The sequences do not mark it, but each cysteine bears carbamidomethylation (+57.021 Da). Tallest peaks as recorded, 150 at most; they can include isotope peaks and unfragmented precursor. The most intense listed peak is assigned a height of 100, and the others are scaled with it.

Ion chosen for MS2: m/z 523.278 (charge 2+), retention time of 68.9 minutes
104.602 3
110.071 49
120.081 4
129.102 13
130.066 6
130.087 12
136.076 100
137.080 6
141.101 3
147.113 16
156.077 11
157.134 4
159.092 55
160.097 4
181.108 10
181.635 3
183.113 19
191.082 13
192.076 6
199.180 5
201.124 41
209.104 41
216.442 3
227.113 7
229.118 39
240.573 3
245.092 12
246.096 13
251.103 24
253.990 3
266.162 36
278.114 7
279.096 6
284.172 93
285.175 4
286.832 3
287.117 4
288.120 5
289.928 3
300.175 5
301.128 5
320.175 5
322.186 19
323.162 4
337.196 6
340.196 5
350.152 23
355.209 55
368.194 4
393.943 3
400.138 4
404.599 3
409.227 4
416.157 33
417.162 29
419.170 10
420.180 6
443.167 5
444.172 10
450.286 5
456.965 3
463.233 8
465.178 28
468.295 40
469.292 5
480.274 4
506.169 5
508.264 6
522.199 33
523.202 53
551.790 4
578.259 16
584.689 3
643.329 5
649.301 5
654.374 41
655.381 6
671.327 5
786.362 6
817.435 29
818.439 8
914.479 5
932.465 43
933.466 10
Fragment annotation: 147.113 y1, 284.172 y2, 355.209 y3, 468.295 y4, 654.374 y5, 817.435 y6, 932.465 y7, 229.118 b2, 578.259 b4, 129.102 y1-H2O, 130.087 y1-NH3, 266.162 y2-H2O, 337.196 y3-H2O, 450.286 y4-H2O, 201.124 a2, 181.108 internal-AH-CO, 209.104 internal-AH, 251.103 internal-DY-CO, 279.096 internal-DY, 322.186 internal-LAH, 350.152 internal-YW, 463.233 internal-YWL, 465.178 internal-DYW, 508.264 internal-WLAH, 110.071 imm. H, 136.076 imm. Y, 159.092 imm. W, 137.080 imm. Y isotope, 160.097 imm. W isotope, 285.175 y2 isotope, 655.381 y5 isotope, 818.439 y6 isotope, 933.466 y7 isotope
Peptide call: IDYWLAHK
Probability: 0.99
Lower-ranked matches: none in contention
Chemical formula: C51H72N12O12; Calculated mass: 1044.5393 Da; Intensity explained: 69%; Bond coverage: 7 of 7; Protein's organism: Homo sapiens; Measured neutral mass: 1044.541 Da

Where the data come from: Source species: Homo sapiens. The technique used to fragment the peptides was HCD.